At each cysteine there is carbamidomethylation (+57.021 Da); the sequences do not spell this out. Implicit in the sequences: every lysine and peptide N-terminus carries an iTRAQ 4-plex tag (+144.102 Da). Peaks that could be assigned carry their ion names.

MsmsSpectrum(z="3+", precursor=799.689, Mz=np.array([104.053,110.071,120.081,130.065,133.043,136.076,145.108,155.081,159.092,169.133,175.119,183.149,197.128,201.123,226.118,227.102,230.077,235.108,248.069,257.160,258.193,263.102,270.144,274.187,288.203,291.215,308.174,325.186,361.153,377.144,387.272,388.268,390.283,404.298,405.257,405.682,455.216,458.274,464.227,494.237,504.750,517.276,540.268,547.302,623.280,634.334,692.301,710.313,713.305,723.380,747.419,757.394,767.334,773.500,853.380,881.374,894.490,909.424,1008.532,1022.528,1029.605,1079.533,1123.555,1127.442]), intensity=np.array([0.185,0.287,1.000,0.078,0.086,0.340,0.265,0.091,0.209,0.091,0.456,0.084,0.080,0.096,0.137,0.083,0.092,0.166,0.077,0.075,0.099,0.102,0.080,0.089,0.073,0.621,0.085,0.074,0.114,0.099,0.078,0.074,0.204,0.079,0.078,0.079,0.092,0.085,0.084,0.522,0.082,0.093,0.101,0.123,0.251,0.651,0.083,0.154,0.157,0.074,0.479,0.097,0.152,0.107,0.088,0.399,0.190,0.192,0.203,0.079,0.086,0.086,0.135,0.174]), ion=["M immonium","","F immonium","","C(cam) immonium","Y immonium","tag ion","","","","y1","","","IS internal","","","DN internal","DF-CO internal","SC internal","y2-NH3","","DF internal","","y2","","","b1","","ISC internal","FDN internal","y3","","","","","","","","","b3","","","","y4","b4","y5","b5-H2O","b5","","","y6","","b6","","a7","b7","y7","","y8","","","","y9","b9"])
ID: YADESGNMDFDNFISCLVR, 99%
Modified residues: only the fixed ones
Molecular formula: C100[13C]3H153N26[15N]O35S2
Theoretical neutral mass: 2396.0535 Da
Matched intensity: 64%
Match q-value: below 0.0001
From protein: Calpain small subunit 1 (Capns1, O88456)
Residues whose order the peaks leave open: A2-D3, M8-D9

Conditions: Sample source (organism): Mus musculus. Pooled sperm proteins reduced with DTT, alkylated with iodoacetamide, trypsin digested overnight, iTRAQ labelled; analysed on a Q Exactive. Experimental condition: material: sperm; itraq mix: Cmtm4 knockout and wild type. Enzyme: trypsin. The data come from Q Exactive.